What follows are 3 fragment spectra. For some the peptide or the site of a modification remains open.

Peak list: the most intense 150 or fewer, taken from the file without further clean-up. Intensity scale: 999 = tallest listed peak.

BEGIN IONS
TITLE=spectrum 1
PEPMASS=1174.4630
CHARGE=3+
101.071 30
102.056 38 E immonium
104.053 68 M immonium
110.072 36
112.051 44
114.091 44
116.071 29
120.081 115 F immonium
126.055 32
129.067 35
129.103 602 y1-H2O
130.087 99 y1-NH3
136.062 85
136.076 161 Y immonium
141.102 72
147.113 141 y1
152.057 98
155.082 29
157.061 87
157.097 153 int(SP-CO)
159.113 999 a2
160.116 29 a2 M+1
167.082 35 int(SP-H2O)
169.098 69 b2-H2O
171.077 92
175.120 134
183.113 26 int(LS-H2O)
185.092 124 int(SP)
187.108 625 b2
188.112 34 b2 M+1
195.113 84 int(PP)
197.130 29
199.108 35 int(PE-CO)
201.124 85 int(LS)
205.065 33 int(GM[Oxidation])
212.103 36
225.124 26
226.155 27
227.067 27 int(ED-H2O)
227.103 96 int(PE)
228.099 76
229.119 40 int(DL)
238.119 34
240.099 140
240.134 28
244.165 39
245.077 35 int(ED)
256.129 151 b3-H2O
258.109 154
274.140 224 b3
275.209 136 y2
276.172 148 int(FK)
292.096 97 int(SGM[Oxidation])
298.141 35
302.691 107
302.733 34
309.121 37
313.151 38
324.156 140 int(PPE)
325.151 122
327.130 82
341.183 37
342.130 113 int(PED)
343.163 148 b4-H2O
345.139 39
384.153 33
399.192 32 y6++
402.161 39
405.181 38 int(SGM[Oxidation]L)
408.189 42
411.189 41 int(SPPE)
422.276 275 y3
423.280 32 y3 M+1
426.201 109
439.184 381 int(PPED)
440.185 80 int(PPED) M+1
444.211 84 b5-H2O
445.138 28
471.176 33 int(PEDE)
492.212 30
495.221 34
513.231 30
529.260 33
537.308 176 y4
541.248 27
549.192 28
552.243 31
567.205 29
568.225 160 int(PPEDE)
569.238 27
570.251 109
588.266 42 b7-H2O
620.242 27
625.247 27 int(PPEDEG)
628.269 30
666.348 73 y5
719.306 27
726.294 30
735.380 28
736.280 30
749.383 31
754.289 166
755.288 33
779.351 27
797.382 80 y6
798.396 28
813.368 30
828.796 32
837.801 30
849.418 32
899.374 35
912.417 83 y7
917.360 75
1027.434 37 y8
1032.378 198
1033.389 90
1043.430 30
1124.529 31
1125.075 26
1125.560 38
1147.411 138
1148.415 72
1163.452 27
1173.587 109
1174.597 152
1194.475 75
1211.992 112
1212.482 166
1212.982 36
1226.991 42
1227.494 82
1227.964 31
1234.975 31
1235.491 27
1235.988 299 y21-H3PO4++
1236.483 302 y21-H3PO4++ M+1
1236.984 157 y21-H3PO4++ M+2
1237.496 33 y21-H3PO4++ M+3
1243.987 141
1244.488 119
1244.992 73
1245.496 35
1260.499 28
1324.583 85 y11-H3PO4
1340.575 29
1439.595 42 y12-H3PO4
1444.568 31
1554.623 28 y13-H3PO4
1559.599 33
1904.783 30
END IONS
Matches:
1) SVSSTSGM[Oxidation]LSPPEDEGEYDDLS[Phospho]DDDMEDFKK (highly likely, 90%)
Mods: oxidation on M8 and phosphorylation on S22
Calculated mass: 3520.3583 Da
Explained intensity: 59%
Bonds covered: 10 of 30
From protein: Sas10/Utp3 family protein (NCU00301, Q7RZR3)
Residues: 313-343

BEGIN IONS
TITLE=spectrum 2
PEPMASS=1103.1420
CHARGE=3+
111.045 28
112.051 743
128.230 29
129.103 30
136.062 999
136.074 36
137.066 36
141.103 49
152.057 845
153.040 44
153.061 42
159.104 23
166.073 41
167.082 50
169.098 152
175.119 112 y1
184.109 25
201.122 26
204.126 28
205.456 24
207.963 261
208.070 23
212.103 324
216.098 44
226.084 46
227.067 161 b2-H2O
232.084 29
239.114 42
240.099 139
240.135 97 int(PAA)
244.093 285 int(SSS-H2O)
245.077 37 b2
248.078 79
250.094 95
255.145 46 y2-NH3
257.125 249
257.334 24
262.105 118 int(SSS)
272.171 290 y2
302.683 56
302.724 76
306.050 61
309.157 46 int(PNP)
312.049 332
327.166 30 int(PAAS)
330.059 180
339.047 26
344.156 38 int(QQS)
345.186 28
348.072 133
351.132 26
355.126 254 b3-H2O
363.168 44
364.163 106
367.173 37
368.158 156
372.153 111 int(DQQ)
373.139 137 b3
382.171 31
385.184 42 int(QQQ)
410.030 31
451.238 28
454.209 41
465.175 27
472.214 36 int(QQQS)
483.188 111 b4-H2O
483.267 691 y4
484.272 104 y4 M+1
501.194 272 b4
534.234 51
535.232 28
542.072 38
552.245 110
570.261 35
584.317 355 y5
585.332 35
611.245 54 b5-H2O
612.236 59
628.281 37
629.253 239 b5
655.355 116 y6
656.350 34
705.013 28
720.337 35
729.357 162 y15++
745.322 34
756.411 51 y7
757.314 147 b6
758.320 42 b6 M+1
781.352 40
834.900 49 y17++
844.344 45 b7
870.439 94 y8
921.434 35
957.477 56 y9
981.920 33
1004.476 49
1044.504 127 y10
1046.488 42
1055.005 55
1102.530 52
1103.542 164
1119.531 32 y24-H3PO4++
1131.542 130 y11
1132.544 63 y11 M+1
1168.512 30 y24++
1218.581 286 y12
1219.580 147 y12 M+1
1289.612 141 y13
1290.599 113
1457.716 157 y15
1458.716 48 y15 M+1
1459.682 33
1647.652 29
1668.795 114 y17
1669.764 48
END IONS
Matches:
1) [Acetyl]-SDQQQQSQPGSGTST[Phospho]PNPAASSSSNTATPNPR (about even, 45%)
2) [Acetyl]-SDQQQQSQPGSGTS[Phospho]TPNPAASSSSNTATPNPR (less likely, 25%)
3) [Acetyl]-SDQQQQSQPGS[Phospho]GTSTPNPAASSSSNTATPNPR (less likely, 15%)
4) [Acetyl]-SDQQQQSQPGSGT[Phospho]STPNPAASSSSNTATPNPR (less likely, 10%)
The doubt is over which residue is modified.
From protein: XAP5 domain-containing protein (NCU07604, Q7SBF2)
Residues: 2-33

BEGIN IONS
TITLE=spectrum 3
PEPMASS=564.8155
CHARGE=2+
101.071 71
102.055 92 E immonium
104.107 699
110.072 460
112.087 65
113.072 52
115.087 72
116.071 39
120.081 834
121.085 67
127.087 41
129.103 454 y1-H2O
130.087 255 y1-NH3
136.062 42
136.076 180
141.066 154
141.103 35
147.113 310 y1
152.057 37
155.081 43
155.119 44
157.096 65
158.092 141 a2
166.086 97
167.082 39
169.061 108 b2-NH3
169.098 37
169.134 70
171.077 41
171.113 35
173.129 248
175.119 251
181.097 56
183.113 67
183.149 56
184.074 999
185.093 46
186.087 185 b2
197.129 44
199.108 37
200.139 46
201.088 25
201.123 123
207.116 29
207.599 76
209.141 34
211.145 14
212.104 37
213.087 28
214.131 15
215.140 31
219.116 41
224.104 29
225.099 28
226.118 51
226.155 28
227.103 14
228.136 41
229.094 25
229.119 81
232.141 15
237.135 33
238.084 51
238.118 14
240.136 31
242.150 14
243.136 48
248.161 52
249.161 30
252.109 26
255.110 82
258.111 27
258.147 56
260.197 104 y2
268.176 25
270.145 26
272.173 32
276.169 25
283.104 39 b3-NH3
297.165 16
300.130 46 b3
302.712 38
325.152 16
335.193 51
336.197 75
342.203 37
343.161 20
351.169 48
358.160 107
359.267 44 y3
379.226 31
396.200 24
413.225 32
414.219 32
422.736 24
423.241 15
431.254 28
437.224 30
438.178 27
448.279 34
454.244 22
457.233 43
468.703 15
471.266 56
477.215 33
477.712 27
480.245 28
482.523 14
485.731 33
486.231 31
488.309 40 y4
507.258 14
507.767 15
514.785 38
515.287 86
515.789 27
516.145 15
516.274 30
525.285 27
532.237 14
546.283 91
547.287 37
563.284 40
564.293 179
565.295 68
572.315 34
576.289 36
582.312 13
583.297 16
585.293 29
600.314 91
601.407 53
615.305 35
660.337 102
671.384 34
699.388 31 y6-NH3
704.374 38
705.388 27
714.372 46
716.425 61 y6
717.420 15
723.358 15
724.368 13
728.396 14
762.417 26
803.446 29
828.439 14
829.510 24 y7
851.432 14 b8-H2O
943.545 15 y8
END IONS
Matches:
1) ANNLDLEVIK (highly likely, 90%)
Mods: none
Calculated mass: 1127.6186 Da
Explained intensity: 18%
Bonds covered: 7 of 9
From protein: Elongation factor 1-gamma (NCU03826, Q7S7R7)
Residues: 24-33

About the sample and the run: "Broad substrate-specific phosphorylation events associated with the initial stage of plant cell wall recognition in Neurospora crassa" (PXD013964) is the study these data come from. The sample was taken from Neurospora crassa. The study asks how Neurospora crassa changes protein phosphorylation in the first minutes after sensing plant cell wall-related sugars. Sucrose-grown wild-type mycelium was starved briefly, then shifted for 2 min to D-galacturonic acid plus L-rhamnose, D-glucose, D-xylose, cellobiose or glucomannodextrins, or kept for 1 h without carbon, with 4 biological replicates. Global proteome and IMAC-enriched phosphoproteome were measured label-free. The enzyme used for digestion was trypsin. MS used: Q Exactive.